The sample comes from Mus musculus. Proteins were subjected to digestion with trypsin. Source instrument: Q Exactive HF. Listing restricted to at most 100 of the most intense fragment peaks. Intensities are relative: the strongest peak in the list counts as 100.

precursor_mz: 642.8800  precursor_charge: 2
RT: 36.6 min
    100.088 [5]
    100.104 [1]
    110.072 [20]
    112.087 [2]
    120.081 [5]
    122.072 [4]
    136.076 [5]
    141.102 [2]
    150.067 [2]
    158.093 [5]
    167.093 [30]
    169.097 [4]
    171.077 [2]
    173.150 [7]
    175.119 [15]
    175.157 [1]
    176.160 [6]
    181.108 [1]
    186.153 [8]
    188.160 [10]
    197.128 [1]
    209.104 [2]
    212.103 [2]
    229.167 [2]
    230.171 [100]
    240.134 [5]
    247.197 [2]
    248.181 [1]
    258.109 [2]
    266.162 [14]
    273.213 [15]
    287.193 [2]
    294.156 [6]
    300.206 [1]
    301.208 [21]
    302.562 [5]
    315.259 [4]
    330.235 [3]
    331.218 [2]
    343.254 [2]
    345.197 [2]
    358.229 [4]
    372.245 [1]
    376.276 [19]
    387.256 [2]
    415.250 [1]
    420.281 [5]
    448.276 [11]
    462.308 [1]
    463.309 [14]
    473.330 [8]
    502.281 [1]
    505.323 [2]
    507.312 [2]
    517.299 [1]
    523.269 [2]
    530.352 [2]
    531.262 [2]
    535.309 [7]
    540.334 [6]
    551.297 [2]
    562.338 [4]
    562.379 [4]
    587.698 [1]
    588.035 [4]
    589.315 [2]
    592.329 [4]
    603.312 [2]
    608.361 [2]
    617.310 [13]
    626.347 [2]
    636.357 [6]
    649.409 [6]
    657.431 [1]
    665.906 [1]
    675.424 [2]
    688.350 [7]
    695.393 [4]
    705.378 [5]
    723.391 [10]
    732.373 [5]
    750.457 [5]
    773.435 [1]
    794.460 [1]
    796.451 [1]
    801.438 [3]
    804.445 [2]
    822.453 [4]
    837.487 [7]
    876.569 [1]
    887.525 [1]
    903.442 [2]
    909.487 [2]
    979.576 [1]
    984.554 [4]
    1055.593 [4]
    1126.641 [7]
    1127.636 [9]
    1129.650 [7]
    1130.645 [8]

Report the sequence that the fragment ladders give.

Precursor record: m/z 642.8800 | charge 2+ | neutral mass 1283.745 Da.

Beginning at water plus a proton (19.018), read the y ions from the C-terminus:
y1 376.276: +357.258 = K(+229.16)
y2 463.309: +87.033 = S
y3 562.379: +99.070 = V
y4 649.409: +87.030 = S
y5 750.457: +101.048 = T
y6 837.487: +87.030 = S
y7 984.554: +147.067 = F
From the end of the y ladder to the whole peptide (MH+): 300.20 = A with the terminal +229.16

We read the b series from the N-terminus, starting from a proton (1.007):
b1 301.208: +300.201 = A with the terminal +229.16
b2 448.276: +147.068 = F
b3 535.309: +87.033 = S
b4 636.357: +101.048 = T
b5 723.391: +87.034 = S
b6 822.453: +99.062 = V
b7 909.487: +87.034 = S
From: last b ion; to: whole peptide (MH+ - H2O); difference: 357.26 = K(+229.16)

This spectrum was matched to (+229.16)-AFSTSVSK(+229.16), which has a computed mass of 1283.749 Da.

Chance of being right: 0.90
Ion assignments:
- imm. F, 120.081
- intact tag, 230.171
- a1, 273.213
- b1, 301.208
- y1, 376.276
- a2, 420.281
- b2, 448.276
- y2, 463.309
- a3, 507.312
- b3-18, 517.299
- b3, 535.309
- y3, 562.379
- a4, 608.361
- b4, 636.357
- y4, 649.409
- a5, 695.393
- b5-18, 705.378
- b5, 723.391
- y5, 750.457
- a6, 794.460
- b6-18, 804.445
- b6, 822.453
- y6, 837.487
- b7, 909.487
- y7, 984.554